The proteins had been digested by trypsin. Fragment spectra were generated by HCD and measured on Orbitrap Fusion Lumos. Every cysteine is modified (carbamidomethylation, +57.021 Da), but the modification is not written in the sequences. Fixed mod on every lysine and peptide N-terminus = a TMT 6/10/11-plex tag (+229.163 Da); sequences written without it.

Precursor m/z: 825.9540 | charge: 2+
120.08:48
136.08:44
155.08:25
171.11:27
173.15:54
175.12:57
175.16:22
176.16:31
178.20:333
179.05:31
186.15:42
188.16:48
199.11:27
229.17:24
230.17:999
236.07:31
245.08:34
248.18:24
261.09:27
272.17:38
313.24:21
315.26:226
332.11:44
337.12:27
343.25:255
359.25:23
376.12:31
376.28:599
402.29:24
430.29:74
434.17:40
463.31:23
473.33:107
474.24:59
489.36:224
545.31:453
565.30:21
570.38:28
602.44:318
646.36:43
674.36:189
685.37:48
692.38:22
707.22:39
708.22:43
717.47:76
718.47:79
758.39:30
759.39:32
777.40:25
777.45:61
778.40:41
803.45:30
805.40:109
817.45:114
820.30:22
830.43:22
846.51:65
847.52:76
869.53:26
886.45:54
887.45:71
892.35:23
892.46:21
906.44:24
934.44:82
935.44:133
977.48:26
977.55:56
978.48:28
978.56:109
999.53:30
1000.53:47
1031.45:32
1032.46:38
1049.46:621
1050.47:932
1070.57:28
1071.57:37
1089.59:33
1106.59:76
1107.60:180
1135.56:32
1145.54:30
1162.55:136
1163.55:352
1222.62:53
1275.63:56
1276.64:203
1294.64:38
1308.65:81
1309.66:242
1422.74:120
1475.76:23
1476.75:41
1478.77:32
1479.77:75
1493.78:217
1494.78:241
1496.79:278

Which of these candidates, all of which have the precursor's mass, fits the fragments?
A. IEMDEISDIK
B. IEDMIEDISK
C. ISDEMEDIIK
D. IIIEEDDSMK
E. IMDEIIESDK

(C)

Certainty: firm, 99%
Fragment matches:
tag ion: 230.17
a1: 315.26
int(SDE): 332.11
b1: 343.25
y1-NH3: 359.25
int(DEM): 376.12
y1: 376.28
a2: 402.29
b2: 430.29
y2: 489.36
b3: 545.31
y3: 602.44
a4: 646.36
b4: 674.36
y4: 717.47
a5: 777.40
b5: 805.40
y5: 846.51
a6: 906.44
b6: 934.44
y6: 977.55
b7-H2O: 1031.45
b7-H2O 13C: 1032.46
b7: 1049.46
y7: 1106.59
b8: 1162.55
b9: 1275.63
y9: 1308.65